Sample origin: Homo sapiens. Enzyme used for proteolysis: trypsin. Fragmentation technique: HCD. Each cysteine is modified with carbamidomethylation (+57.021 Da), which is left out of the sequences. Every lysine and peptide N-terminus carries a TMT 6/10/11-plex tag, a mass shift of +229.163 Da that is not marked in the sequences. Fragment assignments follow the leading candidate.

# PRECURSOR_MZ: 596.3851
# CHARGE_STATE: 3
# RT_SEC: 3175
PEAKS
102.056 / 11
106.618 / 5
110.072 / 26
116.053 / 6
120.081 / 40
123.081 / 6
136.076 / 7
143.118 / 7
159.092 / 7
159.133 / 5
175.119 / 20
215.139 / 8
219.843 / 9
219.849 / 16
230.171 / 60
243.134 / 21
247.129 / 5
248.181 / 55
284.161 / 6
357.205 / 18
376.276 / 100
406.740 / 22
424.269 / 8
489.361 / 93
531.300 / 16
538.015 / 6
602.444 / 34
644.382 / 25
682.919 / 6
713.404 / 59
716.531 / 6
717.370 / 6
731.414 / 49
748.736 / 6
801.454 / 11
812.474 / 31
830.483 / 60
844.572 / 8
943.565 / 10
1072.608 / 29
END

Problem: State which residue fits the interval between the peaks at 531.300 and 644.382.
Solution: A difference of 113.082 is observed; it matches leucine or isoleucine (L/I), residue mass 113.084.

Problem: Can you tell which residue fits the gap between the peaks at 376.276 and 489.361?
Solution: With a residue mass of 113.084, leucine or isoleucine (L/I) matches the gap of 113.085.

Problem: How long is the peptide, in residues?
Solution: The peptide is 12 residues long.

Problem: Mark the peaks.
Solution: immonium E = 102.056; internal IE-CO = 215.139; intact tag = 230.171; internal IE = 243.134; y1 = 376.276; y2 = 489.361; b3 = 531.300; y3 = 602.444; b4 = 644.382; b5-H2O = 713.404; b5 = 731.414; b6-H2O = 812.474; b6 = 830.483; y5 = 844.572; b7 = 943.565; b8 = 1072.608

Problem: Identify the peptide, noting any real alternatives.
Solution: TEALSVIELLLK (almost certain, 99%)

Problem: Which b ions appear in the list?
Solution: b3, b4, b5, b6, b7 and b8.

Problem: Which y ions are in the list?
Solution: y1, y2, y3 and y5.

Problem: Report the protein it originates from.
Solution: Proteasome adapter and scaffold protein ECM29 (ECPAS, Q5VYK3), residues 1785 to 1796.

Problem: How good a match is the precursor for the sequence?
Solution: The calculated m/z equals 596.3813; accordingly, the error equals +6.3 ppm.